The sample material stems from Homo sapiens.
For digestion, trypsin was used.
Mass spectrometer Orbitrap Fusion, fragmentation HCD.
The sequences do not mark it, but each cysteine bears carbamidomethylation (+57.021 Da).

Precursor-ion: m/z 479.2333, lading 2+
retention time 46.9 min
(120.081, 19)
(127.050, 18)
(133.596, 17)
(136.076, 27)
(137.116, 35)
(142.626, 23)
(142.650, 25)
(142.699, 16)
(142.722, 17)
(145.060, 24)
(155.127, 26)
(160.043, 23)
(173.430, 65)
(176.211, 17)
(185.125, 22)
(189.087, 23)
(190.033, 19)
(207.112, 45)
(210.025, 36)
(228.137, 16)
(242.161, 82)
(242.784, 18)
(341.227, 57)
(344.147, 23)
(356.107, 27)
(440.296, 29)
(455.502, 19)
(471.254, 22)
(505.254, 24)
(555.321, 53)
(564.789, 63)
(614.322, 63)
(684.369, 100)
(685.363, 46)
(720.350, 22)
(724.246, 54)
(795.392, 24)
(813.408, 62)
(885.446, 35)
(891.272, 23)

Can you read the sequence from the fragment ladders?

The precursor is at m/z 479.2333, its charge is 2+, and its neutral mass is 956.452 Da.

y fragments, read from the C-terminus, starting with one water and one proton (19.018):
y1 155.127: +136.109 = K(+8.01)
y2 242.161: +87.034 = S
y3 341.227: +99.066 = V
y4 440.296: +99.069 = V
y5 555.321: +115.025 = D
y6 684.369: +129.048 = E
y7 813.408: +129.039 = E
The whole peptide (MH+) lies 144.05 above the last y ion, matching tentatively G + S, order unknown

Reading, N- to C-terminus: {144.05}EEDVVSK[Label:13C(6)15N(2)] (unresolved stretches are given as masses).

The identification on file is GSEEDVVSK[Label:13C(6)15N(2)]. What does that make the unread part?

The gap of 144.05 is GS, calculated 144.053.
Whole peptide: calculated 956.454 Da, measured 956.452.

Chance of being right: 99%
Ions assigned:
m/z 127.050: b2-H2O
m/z 137.116: y1-H2O
m/z 145.060: b2
m/z 155.127: y1
m/z 242.161: y2
m/z 341.227: y3
m/z 344.147: int(EDV)
m/z 440.296: y4
m/z 555.321: y5
m/z 684.369: y6
m/z 795.392: y7-H2O
m/z 813.408: y7